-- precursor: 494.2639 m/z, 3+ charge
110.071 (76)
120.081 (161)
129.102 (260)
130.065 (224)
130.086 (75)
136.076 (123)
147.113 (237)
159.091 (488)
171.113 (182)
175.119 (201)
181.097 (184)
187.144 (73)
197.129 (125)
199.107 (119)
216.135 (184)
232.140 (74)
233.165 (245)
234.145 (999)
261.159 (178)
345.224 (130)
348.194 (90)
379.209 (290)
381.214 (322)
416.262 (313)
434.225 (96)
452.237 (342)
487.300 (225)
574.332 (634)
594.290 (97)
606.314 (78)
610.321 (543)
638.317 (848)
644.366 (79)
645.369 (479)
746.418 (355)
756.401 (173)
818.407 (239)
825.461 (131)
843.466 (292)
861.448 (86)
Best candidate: RHGTWPTASAALGR [0.99]
PTMs: none; Calculated monoisotopic mass: 1479.7695 Da; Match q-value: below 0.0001; Protein match: 33 kDa chaperonin (hslO, P37565); Observed mass: 1479.770 Da; Stretches of unproven order: R1-T4
Explained peaks: 638.317 b5, 574.332 y6, 610.321 a5, 159.091 immonium W, 645.369 y7, 746.418 y8, 452.237 b4, 416.262 y4, 843.466 y9, 818.407 b7-H2O, 487.300 y5, 175.119 y1, 181.097 int PT-H2O, 171.113 int LG, 825.461 y9-H2O, 345.224 y3, 199.107 int PT, 434.225 b4-H2O, 110.071 immonium H, 232.140 y2

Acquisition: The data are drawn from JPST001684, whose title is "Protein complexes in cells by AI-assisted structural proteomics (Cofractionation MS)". Taxon: Bacillus subtilis subsp. subtilis str. 168. The sample: strain: 168. Proteolytic enzyme: trypsin. Measurements were performed with Q Exactive as the instrument.